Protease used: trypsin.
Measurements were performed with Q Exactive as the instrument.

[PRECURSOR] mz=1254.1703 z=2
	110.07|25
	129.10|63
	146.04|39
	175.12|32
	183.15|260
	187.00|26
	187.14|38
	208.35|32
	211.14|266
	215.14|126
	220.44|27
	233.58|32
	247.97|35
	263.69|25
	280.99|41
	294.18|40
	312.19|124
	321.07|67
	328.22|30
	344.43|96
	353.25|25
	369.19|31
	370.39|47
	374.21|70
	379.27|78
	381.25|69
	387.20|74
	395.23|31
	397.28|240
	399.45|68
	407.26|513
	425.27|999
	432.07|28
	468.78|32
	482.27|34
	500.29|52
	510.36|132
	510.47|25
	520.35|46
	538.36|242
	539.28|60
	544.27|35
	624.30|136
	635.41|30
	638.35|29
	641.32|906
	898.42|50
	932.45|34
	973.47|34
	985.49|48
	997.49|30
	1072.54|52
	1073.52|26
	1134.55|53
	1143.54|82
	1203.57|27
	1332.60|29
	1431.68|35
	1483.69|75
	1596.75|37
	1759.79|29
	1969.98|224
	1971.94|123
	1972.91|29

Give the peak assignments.
539.28: y5
638.35: y6
898.42: y8
997.49: y9
1134.55: y10
1483.69: y13
1596.75: y14
1969.98: y17
985.49: y17^2+
211.14: b2
312.19: b3
425.27: b4
538.36: b5
635.41: b6
129.10: y1-H2O
294.18: b3-H2O
407.26: b4-H2O
520.35: b5-H2O
183.15: a2
397.28: a4
510.36: a5
187.14: int(IT-CO)
215.14: int(IT)
328.22: int(ITL)
374.21: int(PIY)
110.07: H immonium

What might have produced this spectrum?
  PITLIPIYIGYEHVMEVGTYAK, secure, 99%

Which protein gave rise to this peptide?
Glycerol-3-phosphate acyltransferase (plsB, P58130, Escherichia coli), residues 416 to 437.